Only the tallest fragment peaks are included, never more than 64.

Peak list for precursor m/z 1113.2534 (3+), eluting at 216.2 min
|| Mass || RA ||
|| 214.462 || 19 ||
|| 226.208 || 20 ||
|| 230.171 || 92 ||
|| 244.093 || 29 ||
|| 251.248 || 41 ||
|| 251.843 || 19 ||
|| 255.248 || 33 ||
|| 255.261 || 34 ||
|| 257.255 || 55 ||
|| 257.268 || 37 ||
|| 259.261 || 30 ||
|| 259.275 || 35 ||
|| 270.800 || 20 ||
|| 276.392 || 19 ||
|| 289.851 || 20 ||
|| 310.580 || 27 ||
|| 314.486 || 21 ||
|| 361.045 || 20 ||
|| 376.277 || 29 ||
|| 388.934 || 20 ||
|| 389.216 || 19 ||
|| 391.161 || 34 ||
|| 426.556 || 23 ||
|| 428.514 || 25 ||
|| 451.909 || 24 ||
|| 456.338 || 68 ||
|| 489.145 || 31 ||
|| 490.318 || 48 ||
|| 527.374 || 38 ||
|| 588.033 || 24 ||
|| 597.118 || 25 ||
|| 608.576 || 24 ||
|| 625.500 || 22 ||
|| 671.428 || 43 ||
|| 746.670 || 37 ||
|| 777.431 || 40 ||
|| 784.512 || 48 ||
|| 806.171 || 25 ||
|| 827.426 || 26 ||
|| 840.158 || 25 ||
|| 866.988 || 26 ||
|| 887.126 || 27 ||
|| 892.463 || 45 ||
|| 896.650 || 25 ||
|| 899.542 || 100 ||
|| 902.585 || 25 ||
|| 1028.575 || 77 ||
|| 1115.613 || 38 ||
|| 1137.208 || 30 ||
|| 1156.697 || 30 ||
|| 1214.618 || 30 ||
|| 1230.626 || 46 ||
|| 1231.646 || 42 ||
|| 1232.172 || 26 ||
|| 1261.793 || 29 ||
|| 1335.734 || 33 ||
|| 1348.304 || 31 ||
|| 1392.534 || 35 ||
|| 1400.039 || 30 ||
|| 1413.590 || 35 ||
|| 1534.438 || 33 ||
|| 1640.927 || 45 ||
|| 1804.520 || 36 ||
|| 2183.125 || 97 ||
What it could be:
#1 (tmt)-LLASGLDESDQTAVDQFLLSLDGTENK(tmt) (90%)
Error: +1.2 ppm | Observed mass: 3336.738 Da
Annotated peaks: tag ion 230.171; y1+ 376.277; y5++ 389.216; internal DQF 391.161; b2+ 456.338; y2+ 490.318; b3+ 527.374; b5+ 671.428; y5+ 777.431; b6+ 784.512; y6+ 892.463; b7+ 899.542; b8+ 1028.575; b9+ 1115.613; b10+ 1230.626

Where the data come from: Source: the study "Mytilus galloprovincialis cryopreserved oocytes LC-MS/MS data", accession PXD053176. Taxon: Mytilus galloprovincialis. Proteins were proteolysed with trypsin. What were the spectra measured on? LTQ Orbitrap Elite.